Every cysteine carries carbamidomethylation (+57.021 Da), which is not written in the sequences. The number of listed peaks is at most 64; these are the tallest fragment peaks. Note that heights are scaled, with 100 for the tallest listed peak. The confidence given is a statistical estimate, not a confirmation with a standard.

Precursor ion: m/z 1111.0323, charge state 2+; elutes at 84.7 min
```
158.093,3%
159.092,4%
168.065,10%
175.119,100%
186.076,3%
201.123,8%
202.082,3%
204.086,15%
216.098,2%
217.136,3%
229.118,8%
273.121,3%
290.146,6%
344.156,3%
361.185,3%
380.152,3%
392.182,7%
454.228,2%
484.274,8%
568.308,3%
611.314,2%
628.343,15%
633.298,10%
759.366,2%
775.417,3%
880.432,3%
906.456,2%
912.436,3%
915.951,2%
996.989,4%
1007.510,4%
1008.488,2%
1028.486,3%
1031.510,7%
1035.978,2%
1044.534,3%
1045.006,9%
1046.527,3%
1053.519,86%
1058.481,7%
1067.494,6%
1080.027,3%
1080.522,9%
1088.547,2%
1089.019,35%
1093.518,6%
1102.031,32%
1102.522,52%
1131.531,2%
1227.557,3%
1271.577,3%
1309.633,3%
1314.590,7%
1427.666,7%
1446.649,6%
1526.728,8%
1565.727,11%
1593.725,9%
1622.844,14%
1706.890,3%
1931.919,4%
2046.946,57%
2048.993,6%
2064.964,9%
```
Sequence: none found
Precursor neutral mass: 2220.050 Da

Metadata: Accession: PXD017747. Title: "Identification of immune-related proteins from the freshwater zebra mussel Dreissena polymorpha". The sample was sourced from Dreissena polymorpha. Proteins were cut into peptides with trypsin. Which instrument? Q Exactive HF.